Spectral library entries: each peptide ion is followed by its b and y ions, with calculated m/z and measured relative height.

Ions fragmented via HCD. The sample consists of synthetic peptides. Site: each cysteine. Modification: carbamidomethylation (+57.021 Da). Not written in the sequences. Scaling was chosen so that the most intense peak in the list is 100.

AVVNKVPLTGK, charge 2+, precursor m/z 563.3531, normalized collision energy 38
[147.113,12] [y1]
[171.113,37] [b2]
[204.134,17] [y2]
[270.181,7] [b3]
[305.182,32] [y3]
[418.266,6] [y4]
[428.766,5] [y8(2+)]
[478.300,2] [y9(2+)]
[512.319,2] [b5]
[515.319,100] [y5]
[611.388,10] [b6]
[614.387,22] [y6]
[742.482,8] [y7]
[821.524,2] [b8]
[856.525,11] [y8]
[955.594,6] [y9]

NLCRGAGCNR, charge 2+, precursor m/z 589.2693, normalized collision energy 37
[175.119,100] [y1]
[228.134,39] [b2]
[289.162,8] [y2]
[388.165,12] [b3]
[506.214,35] [y4]
[544.266,40] [b4]
[577.251,12] [y5]
[634.273,98] [y6]
[672.325,13] [b6]
[729.346,20] [b7]
[889.377,14] [b8]
[1003.420,26] [b9]

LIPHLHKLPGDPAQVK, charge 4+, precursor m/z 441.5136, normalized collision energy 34
[147.113,20] [y1]
[227.175,14] [b2]
[246.181,10] [y2]
[271.668,14] [y5(2+)]
[329.182,2] [y6(2+)]
[374.240,7] [y3]
[397.228,3] [y11(3+)]
[406.219,62] [y8(2+)]
[445.277,13] [y4]
[461.287,2] [b4]
[462.761,1] [y9(2+)]
[480.609,10] [y13(3+)]
[512.960,10] [y14(3+)]
[526.809,2] [y10(2+)]
[542.330,100] [y5]
[595.338,9] [y11(2+)]
[651.880,5] [y12(2+)]
[657.357,9] [y6]
[714.378,20] [y7]
[720.410,3] [y13(2+)]
[768.936,1] [y14(2+)]
[811.431,63] [y8]
[924.515,8] [y9]
[1052.610,3] [y10]

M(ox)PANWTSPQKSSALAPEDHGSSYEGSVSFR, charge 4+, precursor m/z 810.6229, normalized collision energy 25
[175.119,13] [y1]
[245.095,40] [b2]
[316.133,15] [b3]
[622.790,10] [b11(2+)]
[652.341,22] [y6]
[656.799,21] [y12(2+)]
[714.313,24] [y13(2+)]
[737.682,24] [y21(3+)]
[758.367,11] [b14(2+)]
[781.384,24] [y7]
[812.719,37] [y23(3+)]
[827.361,100] [y15(2+)]
[841.730,16] [y24(3+)]
[842.412,21] [b16(2+)]
[862.879,42] [y16(2+)]
[863.383,42] [b24(3+)]
[875.412,24] [y25(3+)]
[919.421,35] [y17(2+)]
[937.439,25] [y26(3+)]
[944.447,21] [y8]
[954.940,19] [y18(2+)]
[975.453,30] [y27(3+)]
[998.456,34] [y19(2+)]
[1029.446,19] [b9]
[1031.479,38] [y9]
[1031.483,38] [y29(3+)]
[1041.972,51] [y20(2+)]
[1106.019,18] [y21(2+)]
[1118.511,14] [y10]
[1175.533,21] [y11]
[1312.592,16] [y12]
[1653.714,17] [y15]

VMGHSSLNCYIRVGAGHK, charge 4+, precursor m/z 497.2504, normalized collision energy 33
[147.113,83] [y1]
[231.116,10] [b2]
[284.172,15] [y2]
[341.193,8] [y3]
[362.714,9] [y7(2+)]
[419.256,30] [y8(2+)]
[425.197,14] [b4]
[469.252,20] [y5]
[500.788,48] [y9(2+)]
[512.229,9] [b5]
[566.955,67] [y15(3+)]
[580.803,65] [y10(2+)]
[585.962,41] [y16(3+)]
[599.261,9] [b6]
[629.642,100] [y17(3+)]
[637.825,70] [y11(2+)]
[694.367,33] [y12(2+)]
[712.345,9] [b7]
[724.421,9] [y7]
[737.883,32] [y13(2+)]
[781.399,86] [y14(2+)]
[826.388,11] [b8]
[878.439,13] [y16(2+)]